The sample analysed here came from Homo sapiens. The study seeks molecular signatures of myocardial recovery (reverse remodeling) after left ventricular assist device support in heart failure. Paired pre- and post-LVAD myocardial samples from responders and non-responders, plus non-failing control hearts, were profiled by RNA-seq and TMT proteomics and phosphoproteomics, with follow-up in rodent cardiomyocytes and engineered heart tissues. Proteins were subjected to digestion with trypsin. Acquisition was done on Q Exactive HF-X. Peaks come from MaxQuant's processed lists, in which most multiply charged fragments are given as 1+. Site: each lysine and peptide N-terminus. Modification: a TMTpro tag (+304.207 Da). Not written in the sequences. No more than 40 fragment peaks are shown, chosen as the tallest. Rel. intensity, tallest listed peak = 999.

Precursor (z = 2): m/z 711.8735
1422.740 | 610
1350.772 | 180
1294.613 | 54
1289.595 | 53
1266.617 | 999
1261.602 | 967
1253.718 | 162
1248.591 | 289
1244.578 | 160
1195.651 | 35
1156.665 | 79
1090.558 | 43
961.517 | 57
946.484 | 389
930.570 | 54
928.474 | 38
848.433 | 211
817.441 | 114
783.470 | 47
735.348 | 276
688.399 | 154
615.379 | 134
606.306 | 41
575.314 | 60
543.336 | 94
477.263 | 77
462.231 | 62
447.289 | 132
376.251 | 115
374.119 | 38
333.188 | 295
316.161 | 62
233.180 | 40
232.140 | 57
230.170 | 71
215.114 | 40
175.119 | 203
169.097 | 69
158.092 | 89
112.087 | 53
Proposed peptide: GDEEIIETGR
Probability correct: 99%
Modified residues: only the fixed ones
Chemical formula: C53[13C]7H100N14[15N]2O23
Error: +0.1 ppm
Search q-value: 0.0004
Source protein: Titin (TTN, Q8WZ42)
Position in protein: 13425-13434
Neutral mass: 1421.732 Da
Residues whose order the peaks leave open: G1-D2
Fragment annotation: 1422.740: parent; 946.484: y8; 333.188: y3; 735.348: b4; 848.433: b5; 175.119: y1; 688.399: y6; 817.441: y7; 158.092: y1-NH3; 477.263: b2; 316.161: y3-NH3; 462.231: y4; 575.314: y5; 961.517: b6; 232.140: y2; 112.087: imm. R-NH3; 1090.558: b7; 606.306: b3; 215.114: y2-NH3; 928.474: y8-H2O; 374.119: int(DEE)